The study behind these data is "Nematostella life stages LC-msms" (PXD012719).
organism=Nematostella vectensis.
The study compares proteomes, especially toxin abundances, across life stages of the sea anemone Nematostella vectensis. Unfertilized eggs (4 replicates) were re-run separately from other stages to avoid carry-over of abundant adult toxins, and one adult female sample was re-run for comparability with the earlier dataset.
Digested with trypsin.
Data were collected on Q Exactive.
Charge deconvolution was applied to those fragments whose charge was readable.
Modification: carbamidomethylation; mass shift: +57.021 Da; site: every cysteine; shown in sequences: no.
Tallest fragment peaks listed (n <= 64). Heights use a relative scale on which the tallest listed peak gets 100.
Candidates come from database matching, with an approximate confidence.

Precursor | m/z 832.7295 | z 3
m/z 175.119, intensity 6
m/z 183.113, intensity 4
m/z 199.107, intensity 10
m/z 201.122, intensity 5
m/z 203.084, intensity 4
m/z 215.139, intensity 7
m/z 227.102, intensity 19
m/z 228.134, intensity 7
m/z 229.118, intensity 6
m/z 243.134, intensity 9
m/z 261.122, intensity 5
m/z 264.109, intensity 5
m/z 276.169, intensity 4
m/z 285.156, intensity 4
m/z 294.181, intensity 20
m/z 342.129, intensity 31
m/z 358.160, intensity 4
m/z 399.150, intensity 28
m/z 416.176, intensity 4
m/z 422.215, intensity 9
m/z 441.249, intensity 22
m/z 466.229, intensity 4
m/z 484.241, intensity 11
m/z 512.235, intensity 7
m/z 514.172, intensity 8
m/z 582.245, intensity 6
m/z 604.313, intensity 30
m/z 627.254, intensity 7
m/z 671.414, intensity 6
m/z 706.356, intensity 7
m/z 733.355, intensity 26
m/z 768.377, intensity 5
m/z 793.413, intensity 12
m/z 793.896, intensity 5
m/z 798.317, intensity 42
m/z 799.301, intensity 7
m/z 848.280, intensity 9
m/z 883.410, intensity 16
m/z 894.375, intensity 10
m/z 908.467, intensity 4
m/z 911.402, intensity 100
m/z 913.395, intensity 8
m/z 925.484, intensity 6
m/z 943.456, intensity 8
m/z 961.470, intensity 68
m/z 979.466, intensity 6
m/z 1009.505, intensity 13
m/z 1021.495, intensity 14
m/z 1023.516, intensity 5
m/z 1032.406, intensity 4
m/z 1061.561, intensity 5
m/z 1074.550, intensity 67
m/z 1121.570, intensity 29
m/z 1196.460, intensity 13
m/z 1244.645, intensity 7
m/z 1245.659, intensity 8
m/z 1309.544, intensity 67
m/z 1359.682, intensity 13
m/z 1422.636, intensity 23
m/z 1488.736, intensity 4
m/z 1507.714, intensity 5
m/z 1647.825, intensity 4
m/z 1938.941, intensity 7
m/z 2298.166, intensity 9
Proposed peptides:
1) NAVHCTDLPEDGLLEVEYFFK (0.99)
Mods: only the fixed ones
Elemental formula: C113H166N26O36S
Calculated mass: 2495.1679 Da
Precursor error: -0.5 ppm
Intensity explained: 74%
From protein: DM10 domain-containing protein (NEMVEDRAFT_v1g125694, A7SP47)
Position in protein: 346-366
Organism: Nematostella vectensis
Precursor neutral mass: 2495.167 Da
Peak annotations: internal PE-28 = 199.107 | internal DL-28 = 201.122 | internal LE-28 = 215.139 | internal PE = 227.102 | internal DL = 229.118 | internal LE = 243.134 | y2-18 = 276.169 | b3 = 285.156 | y2 = 294.181 | internal PED = 342.129 | internal EVE = 358.160 | internal PEDG = 399.150 | b4 = 422.215 | y3 = 441.249 | internal PEDGL = 512.235 | internal HCTD = 514.172 | b5 = 582.245 | y4 = 604.313 | y5 = 733.355 | b7 = 798.317 | a8 = 883.410 | b8-17 = 894.375 | b8 = 911.402 | y7-18 = 943.456 | y7 = 961.470 | y8 = 1074.550 | y10 = 1244.645 | y10 isotope = 1245.659 | b12 = 1309.544 | y11 = 1359.682 | b13 = 1422.636 | y12 = 1488.736